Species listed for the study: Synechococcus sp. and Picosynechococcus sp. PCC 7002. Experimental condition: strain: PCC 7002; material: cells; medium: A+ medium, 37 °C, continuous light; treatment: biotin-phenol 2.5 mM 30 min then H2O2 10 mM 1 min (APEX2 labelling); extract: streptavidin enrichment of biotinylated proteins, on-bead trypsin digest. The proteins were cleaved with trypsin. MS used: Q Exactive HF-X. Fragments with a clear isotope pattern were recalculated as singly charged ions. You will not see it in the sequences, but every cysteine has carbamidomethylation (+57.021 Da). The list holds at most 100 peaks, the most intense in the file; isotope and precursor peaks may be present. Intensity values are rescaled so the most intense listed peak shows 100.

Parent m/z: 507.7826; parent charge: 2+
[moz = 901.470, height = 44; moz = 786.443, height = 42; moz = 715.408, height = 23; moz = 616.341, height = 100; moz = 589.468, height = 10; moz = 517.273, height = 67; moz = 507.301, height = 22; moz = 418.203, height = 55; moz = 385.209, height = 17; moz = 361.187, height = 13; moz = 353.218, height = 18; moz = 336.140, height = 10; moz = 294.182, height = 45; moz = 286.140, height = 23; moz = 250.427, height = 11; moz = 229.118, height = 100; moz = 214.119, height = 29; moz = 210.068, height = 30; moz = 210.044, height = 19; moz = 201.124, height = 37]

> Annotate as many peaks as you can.
mz,ion
361.187,y3
418.203,y4
517.273,y5
616.341,y6
715.408,y7
786.443,y8
901.470,y9
229.118,b2
385.209,y8-NH3²⁺
201.124,a2
286.140,int DAV

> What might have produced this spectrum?
IDAVVVGADR
Est. probability: 99%

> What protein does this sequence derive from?
Methylthioribose-1-phosphate isomerase (mtnA, B1XJK0, Picosynechococcus sp.), residues 233 to 242 (other genes whose proteins hold it: 1).

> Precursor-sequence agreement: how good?
The calculated value is m/z 507.7826, and the resulting error is +0.1 ppm.

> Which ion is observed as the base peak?
m/z 229.118 corresponds to b2, i.e. the first 2 residues (ID), charge 1+.

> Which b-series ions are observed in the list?
b2.